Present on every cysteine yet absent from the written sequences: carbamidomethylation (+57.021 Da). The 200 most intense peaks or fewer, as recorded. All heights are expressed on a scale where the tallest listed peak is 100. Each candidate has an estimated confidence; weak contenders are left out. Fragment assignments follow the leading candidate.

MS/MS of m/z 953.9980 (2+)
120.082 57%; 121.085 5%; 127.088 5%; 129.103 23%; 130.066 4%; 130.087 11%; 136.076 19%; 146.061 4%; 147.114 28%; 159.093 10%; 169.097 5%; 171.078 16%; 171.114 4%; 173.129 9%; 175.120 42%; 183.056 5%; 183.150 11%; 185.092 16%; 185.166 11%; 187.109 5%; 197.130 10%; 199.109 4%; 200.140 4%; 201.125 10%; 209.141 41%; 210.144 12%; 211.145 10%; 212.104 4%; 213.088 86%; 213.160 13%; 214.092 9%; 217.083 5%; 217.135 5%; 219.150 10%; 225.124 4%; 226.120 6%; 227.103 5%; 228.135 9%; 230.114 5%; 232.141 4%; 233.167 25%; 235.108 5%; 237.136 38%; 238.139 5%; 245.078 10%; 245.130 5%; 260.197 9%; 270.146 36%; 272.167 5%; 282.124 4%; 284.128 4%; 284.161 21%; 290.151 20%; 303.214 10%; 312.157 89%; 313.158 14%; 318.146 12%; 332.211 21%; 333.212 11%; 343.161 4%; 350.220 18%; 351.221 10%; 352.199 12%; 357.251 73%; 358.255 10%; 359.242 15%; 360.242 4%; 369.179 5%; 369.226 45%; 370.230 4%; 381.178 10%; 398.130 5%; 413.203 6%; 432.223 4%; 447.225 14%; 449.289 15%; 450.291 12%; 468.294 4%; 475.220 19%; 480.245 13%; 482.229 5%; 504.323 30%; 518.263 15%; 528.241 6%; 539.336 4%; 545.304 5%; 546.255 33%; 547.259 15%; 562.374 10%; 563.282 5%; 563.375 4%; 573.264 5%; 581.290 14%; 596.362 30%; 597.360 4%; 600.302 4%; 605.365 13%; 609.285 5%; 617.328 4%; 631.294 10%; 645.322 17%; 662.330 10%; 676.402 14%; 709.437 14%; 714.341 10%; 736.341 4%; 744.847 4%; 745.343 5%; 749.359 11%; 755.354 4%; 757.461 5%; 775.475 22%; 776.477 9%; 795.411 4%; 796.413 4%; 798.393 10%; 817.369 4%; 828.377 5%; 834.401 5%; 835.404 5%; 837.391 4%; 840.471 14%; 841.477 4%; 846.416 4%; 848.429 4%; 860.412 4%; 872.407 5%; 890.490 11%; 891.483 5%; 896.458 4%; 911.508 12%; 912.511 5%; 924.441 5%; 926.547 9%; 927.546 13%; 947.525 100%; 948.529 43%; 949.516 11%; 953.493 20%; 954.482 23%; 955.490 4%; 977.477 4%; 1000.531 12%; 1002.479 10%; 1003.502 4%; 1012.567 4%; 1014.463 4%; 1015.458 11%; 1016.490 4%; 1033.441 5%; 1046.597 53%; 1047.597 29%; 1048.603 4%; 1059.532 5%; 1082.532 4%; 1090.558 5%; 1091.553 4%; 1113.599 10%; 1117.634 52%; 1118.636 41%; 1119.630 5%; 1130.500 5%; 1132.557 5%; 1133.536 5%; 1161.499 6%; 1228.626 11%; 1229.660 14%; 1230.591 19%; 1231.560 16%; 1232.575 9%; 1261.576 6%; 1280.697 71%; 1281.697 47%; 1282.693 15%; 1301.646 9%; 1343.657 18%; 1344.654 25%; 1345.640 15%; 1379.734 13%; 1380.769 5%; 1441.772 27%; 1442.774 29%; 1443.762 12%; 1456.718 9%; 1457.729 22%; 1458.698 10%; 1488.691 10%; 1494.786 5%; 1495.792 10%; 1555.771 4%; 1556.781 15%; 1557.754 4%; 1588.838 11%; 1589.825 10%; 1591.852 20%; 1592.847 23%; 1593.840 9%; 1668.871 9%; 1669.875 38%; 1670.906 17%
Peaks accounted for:
- 147.114: y1 +K
- 260.197: y2 +L
- 357.251: y3 +P
- 504.323: y4 +F
- 605.365: y5 +T
- 676.402: y6 +A
- 775.475: y7 +V
- 890.490: y8 +D
- 947.525: y9 +G
- 1046.597: y10 +V
- 1117.634: y11 +A
- 1280.697: y12 +Y
- 1379.734: y13 +V
- 1494.786: y14 +D
- 1591.852: y15 +P
- 217.083: b2 +[Formyl]-TS
- 413.203: b4 +VP
- 528.241: b5 +D
- 1231.560: b12
- 129.103: y1-H2O
- 130.087: y1-NH3
- 757.461: y7-H2O
- 609.285: b6-H2O
- 228.135: int. AVG
- 284.161: int. SVP
- 312.157: int. VPD
- 343.161: int. AVGD
- 475.220: int. PDVY
- 546.255: int. PDVYA
- 120.082: imm. F
- 136.076: imm. Y
- 121.085: imm. F isotope
- 313.158: int. VPD isotope
- 358.255: y3 isotope
- 547.259: int. PDVYA isotope
- 776.477: y7 isotope
- 948.529: y9 isotope
- 1047.597: y10 isotope
- 1048.603: y10 2nd isotope
- 1118.636: y11 isotope
- 1119.630: y11 2nd isotope
- 1281.697: y12 isotope
- 1282.693: y12 2nd isotope
- 1495.792: y14 isotope
- 1592.847: y15 isotope
- 1593.840: y15 2nd isotope
Proposed peptide: [Formyl]-TSVPDVYAVGDVATFPLK
Estimated probability: 0.25
Not ruled out: TS[Formyl]VPDVYAVGDVATFPLK (prob. 0.10)
The doubt is over which residue is modified.
Measured neutral mass: 1905.981 Da

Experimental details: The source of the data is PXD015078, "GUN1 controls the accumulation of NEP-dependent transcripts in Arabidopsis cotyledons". Source organism: Arabidopsis thaliana. Recorded for this sample: strain: Col-0; genotype: wild type; material: seedlings (cotyledons); treatment: lincomycin; time: 6 days after sowing; extract: soluble protein fraction. Protein cleavage by trypsin. Which instrument? Q Exactive.